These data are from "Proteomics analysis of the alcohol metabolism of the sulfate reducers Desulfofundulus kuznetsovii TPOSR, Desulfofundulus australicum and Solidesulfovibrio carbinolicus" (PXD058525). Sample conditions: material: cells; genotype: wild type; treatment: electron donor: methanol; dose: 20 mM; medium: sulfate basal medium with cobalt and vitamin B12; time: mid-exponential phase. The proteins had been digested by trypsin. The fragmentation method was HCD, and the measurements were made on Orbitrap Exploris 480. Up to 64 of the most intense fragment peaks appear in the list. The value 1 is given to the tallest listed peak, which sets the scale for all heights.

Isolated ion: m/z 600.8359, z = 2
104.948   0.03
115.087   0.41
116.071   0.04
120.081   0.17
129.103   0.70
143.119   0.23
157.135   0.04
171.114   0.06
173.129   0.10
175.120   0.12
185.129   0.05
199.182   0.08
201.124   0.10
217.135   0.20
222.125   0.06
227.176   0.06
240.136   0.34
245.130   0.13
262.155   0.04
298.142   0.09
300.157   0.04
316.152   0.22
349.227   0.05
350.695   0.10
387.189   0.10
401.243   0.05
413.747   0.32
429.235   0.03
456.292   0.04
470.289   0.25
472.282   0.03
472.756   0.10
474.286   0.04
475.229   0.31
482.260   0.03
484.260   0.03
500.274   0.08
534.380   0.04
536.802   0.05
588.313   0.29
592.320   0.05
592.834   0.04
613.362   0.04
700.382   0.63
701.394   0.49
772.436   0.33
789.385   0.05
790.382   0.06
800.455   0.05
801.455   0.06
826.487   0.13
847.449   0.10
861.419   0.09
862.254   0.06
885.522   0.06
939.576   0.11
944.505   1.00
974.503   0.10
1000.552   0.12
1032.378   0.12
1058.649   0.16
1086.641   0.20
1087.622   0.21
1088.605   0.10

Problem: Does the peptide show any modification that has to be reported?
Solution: No, none.

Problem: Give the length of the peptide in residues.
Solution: 11 residues.

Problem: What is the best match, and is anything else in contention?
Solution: LSDLALIGQDR (high)

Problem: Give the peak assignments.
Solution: 173.13: a2, 175.12: y1, 201.12: b2, 298.14: b3-18, 300.16: int DLA, 316.15: b3, 387.19: int SDLA, 401.24: a4, 429.24: b4, 472.28: a5, 475.23: y4, 482.26: b5-18, 500.27: b5, 588.31: y5, 592.32: precursor-17^2, 613.36: b6, 701.39: y6, 772.44: y7, 885.52: y8, 1000.55: y9

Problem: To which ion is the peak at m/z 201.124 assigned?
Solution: m/z 201.124: b2, the first 2 residues (LS), charge 1+.

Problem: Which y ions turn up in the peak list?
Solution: y1, y4, y5, y6, y7, y8 and y9.